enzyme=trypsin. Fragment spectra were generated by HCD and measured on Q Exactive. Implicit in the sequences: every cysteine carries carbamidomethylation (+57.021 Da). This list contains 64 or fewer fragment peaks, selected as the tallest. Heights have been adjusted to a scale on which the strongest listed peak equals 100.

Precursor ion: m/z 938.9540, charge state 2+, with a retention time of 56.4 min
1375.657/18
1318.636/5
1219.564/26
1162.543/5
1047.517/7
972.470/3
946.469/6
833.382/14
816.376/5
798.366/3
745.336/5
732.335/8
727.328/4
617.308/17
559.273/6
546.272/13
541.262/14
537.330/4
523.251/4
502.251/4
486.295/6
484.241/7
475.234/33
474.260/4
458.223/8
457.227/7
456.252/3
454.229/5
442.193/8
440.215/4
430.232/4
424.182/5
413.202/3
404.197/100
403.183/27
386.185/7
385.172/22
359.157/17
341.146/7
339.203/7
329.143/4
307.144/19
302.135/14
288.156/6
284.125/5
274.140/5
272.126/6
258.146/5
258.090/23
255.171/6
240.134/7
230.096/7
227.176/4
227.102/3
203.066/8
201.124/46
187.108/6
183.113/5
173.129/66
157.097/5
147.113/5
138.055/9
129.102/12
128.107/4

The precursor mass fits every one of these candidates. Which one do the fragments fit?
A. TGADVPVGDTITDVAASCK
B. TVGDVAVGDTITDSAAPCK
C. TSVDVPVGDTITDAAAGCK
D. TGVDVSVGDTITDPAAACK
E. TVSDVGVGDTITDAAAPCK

E
The counts of b and y ions that match are 3 for A, 7 for B, 6 for C, 12 for D and 19 for E.

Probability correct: 99%
Ion assignments: 404.197 y3; 173.129 a2; 201.124 b2; 475.234 y4; 403.183 b4; 1219.564 y12; 258.090 int(PC); 385.172 b4-H2O; 307.144 y2; 1375.657 y14; 617.308 y6; 359.157 int(SDVG); 833.382 y8; 541.262 b6-H2O; 302.135 int(VSD); 546.272 y5; 129.102 y1-H2O; 203.066 int(SD); 732.335 y7; 484.241 b5-H2O; 457.227 y4-H2O; 386.185 y3-H2O; 230.096 int(PC-CO); 240.134 int(AAP); 1047.517 y10; 946.469 y9; 288.156 b3; 272.126 int(DVG); 187.108 int(VS); 559.273 b6; 284.125 int(VSD-H2O); 147.113 y1; 157.097 int(VG); 183.113 b2-H2O; 1318.636 y13; 1162.543 y11; 474.260 a5; 502.251 b5